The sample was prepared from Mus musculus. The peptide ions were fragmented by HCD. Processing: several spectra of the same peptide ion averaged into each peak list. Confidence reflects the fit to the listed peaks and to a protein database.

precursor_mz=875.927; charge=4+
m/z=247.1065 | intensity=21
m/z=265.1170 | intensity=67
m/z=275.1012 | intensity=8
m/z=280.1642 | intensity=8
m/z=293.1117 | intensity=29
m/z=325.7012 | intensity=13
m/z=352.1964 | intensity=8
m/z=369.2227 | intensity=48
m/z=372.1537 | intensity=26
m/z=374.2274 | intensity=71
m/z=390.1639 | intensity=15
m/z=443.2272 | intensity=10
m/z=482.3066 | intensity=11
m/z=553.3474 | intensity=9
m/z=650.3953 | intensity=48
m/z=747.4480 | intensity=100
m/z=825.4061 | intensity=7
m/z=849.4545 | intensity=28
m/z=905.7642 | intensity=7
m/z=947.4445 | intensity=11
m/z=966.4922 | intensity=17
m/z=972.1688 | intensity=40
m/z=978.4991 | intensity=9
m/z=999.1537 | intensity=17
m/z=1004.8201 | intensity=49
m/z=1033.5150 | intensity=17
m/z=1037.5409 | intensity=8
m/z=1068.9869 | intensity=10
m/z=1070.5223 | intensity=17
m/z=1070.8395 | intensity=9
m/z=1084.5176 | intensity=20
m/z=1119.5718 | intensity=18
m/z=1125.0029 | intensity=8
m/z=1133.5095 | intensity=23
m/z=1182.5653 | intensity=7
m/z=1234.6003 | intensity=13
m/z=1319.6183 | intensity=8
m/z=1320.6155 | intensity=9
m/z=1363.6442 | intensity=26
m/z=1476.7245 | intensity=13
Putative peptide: EYPVPSLPTRQS[Phospho]PLQNHLEDNEEPPALPPR [0.45]; or EYPVPS[Phospho]LPTRQSPLQNHLEDNEEPPALPPR [0.35]; or EYPVPSLPT[Phospho]RQSPLQNHLEDNEEPPALPPR [0.05]
From protein: Hematopoietic lineage cell-specific protein (Hcls1, P49710)
Species: Mus musculus
Peak assignments, assuming the first: y_7 747.4480; y_7++ 374.2274; a_2 265.1170; y_26+++ 1004.8201; y_3 369.2227; y_6 650.3953; b_2 293.1117; y_12 1363.6442; b_3-H2O 372.1537; y_10 1119.5718; y_18++ 1033.5150; b_9-H2O 966.4922; b_3 390.1639; y_13 1476.7245; y_11 1234.6003; y_6++ 325.7012; y_4 482.3066; y_5 553.3474; y_3-NH3 352.1964; b_2-H2O 275.1012; y_23+++ 905.7642